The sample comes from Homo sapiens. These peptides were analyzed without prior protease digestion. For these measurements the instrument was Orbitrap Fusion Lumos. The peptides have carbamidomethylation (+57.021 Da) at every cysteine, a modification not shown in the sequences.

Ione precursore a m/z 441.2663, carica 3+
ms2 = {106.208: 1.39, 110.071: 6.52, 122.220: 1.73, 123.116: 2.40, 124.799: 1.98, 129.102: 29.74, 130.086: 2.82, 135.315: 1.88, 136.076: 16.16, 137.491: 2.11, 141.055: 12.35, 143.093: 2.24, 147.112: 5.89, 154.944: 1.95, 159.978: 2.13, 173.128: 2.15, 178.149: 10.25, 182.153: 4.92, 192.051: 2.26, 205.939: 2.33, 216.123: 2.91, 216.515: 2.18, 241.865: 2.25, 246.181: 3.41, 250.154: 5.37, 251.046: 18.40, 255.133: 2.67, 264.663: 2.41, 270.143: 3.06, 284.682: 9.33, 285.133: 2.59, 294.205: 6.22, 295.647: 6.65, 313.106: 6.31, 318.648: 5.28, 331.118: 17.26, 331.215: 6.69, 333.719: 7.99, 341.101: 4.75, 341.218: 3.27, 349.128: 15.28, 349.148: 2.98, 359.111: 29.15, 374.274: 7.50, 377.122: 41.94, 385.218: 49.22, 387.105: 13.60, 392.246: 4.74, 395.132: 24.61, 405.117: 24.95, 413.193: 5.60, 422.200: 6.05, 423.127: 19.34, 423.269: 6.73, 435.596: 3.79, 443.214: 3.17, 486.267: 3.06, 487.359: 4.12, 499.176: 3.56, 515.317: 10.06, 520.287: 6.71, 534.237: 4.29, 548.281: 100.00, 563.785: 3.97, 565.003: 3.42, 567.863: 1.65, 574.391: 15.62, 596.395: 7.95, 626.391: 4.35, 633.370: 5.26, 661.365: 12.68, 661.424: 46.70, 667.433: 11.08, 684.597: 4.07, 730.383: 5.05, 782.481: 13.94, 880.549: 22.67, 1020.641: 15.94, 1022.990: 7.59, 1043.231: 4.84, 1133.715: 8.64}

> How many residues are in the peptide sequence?
Length: 11 residues.

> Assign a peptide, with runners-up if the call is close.
RLDYLSSLKVK, probability 0.99

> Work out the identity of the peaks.
548.281  b4
385.218  b3
661.424  y6
129.102  y1-H2O
136.076  immonium Y
574.391  y5
661.365  b5
374.274  y3
520.287  a4
331.215  y6^2
147.112  y1
633.370  a5
730.383  b6-H2O
487.359  y4
246.181  y2
130.086  y1-NH3

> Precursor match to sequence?
The calculated m/z equals 441.2661; accordingly, the error equals +0.4 ppm.

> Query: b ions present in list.
b3, b4 and b5.

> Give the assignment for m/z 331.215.
You are looking at y6^2 at m/z 331.215, which corresponds to the last 6 residues (SSLKVK), charge 2+.

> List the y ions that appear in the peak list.
y1, y2, y3, y4, y5 and y6.